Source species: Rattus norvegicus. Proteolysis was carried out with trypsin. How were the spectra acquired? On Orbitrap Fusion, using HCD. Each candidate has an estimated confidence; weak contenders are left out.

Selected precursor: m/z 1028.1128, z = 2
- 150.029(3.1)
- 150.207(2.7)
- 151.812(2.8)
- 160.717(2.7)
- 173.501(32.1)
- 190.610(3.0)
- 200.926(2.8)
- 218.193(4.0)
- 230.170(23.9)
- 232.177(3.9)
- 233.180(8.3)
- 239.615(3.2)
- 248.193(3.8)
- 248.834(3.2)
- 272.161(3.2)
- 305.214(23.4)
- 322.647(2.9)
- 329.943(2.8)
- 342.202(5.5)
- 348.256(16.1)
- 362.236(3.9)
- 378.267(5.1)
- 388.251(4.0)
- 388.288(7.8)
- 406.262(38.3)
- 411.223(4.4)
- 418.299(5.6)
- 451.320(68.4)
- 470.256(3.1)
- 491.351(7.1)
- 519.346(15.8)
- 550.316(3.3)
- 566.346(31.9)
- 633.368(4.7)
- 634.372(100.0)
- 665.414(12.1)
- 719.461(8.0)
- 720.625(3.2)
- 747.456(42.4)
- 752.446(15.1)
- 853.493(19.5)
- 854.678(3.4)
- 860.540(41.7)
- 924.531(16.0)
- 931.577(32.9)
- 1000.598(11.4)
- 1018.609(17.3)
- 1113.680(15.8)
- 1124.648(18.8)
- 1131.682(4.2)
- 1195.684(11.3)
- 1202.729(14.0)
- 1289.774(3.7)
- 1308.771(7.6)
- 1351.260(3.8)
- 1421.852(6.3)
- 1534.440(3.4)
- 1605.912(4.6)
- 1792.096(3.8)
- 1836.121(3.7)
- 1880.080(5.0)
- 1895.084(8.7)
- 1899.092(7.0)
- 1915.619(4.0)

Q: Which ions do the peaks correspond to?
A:
int LAS: 272.161
intact tag: 305.214
int IDI: 342.202
a1: 378.267
b1: 406.262
y1: 451.320
a2: 491.351
b2: 519.346
y2: 566.346
b3: 634.372
y3: 665.414
a4: 719.461
b4: 747.456
y4: 752.446
y5: 853.493
b5: 860.540
y6: 924.531
b6: 931.577
b7-18: 1000.598
b7: 1018.609
b8-18: 1113.680
y8: 1124.648
y9: 1195.684
b9: 1202.729
y10: 1308.771
y11: 1421.852

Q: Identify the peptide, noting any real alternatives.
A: {"[+304.2071]-TIDILASLATSVDK[+304.2071]": "almost certain, 99%"}

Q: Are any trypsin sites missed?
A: There are none.

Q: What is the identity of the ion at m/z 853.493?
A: m/z 853.493, ion y5, the last 5 residues (TSVDK), charge 1+.